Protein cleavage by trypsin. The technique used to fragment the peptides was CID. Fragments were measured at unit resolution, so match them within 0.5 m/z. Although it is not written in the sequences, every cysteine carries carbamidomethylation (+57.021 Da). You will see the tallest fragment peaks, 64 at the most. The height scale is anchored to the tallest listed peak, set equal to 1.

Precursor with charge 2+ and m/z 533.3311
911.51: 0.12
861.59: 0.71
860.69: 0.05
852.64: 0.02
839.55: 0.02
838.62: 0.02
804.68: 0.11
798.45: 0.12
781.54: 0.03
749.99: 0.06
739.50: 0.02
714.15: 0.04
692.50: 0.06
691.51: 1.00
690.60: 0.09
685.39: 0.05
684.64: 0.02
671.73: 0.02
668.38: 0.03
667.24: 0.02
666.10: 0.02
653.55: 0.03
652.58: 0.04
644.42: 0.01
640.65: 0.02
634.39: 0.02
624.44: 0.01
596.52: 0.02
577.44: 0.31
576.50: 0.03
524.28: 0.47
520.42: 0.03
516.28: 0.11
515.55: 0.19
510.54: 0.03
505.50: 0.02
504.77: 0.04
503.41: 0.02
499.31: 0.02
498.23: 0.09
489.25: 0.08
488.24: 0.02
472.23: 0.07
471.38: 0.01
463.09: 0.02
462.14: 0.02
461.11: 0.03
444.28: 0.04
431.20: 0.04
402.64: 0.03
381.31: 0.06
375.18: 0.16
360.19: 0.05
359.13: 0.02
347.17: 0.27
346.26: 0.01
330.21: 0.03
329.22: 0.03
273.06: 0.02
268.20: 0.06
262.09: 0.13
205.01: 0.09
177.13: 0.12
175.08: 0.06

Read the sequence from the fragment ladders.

The precursor sits at m/z 533.3311 with charge 2+, so the neutral mass is 1064.648 Da.

Beginning at water plus a proton (19.018), read the y ions from the C-terminus:
y(n) 268.20: +249.18 = a gap, left open
y(n) 381.31: +113.11 = L/I
y(n) 577.44: +196.13 = possibly P + V
y(n) 691.51: +114.07 = N
y(n) 804.68: +113.17 = L/I
y(n) 861.59: +56.91 = G
Step from the final y ion to the whole peptide (MH+): 204.06 = possibly F + G, or G + M(+15.99)

b ions: N-terminus first, starting mass one proton (1.007):
b2 205.01: +204.00 = possibly F + G, or G + M(+15.99)
b3 262.09: +57.08 = G
b4 375.18: +113.09 = L/I
b5 489.25: +114.07 = N
b7 685.39: +196.14 = possibly P + V
b8 798.45: +113.06 = L/I
b9 911.51: +113.06 = L/I
Mass difference, last b ion to MH+ minus H2O: 136.13 = a gap, left open

Result: [gap 204.00]GLN[gap 196.14]LL[gap 136.13], incomplete where a mass is shown. Read L as L or I.

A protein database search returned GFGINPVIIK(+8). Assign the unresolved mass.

- GF: calculated 204.090, observed 204.00
- PV: calculated 196.121, observed 196.14
- K(+8): calculated 136.109, observed 136.13
Total: 1064.647 Da calculated, 1064.648 Da from the precursor.

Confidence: 99%
Fragment assignments:
268.20: y2
381.31: y3
577.44: y5
691.51: y6
804.68: y7
861.59: y8
205.01: b2
262.09: b3
375.18: b4
489.25: b5
685.39: b7
798.45: b8
911.51: b9
472.23: b5-NH3
668.38: b7-NH3
781.54: b8-NH3
177.13: a2
347.17: a4
524.28: prec-H2O 2+
692.50: y6 M+1